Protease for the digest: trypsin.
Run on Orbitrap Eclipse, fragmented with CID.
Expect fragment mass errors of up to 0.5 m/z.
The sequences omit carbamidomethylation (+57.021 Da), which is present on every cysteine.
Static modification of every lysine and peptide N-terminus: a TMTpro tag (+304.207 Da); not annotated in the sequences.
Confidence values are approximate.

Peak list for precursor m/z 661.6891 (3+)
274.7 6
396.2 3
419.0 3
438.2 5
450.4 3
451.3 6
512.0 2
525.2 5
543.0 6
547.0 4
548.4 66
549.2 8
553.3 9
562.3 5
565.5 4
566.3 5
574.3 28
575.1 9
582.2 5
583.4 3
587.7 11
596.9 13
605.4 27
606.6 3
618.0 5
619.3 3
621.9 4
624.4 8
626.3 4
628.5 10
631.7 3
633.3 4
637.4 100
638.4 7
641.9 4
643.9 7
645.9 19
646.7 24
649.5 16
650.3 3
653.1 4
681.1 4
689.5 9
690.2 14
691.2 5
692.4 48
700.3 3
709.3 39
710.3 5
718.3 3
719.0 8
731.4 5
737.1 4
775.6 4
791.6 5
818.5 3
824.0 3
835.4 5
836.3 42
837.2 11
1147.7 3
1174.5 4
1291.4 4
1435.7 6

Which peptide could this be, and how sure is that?
DSTEVPDGSVSGPK, firm, 99%

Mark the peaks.
y2²⁺ = 274.7, y5²⁺ = 396.2, y1 = 451.3, y2 = 548.4, y2 13C = 549.2, b8²⁺ = 553.3, y9²⁺ = 574.3, b9-H2O²⁺ = 587.7, b9²⁺ = 596.9, y3 = 605.4, y3 13C = 606.6, b10-H2O²⁺ = 637.4, b10²⁺ = 646.7, b11²⁺ = 690.2, y4 = 692.4, b12-H2O²⁺ = 709.3, b12²⁺ = 718.3, y5 = 791.6, b5-H2O = 818.5, b5 = 836.3, b5 13C = 837.2, y9 = 1147.7, b9-H2O = 1174.5, b12 = 1435.7

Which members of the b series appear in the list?
b5, b8, b9, b10, b11 and b12.

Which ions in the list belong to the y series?
y1, y2, y3, y4, y5 and y9.

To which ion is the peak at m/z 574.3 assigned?
Assignment for m/z 574.3: y9²⁺, i.e. the last 9 residues (PDGSVSGPK), charge 2+.

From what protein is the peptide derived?
Transport and Golgi organization protein 1 homolog (Mia3, Q8BI84), residues 576 to 589.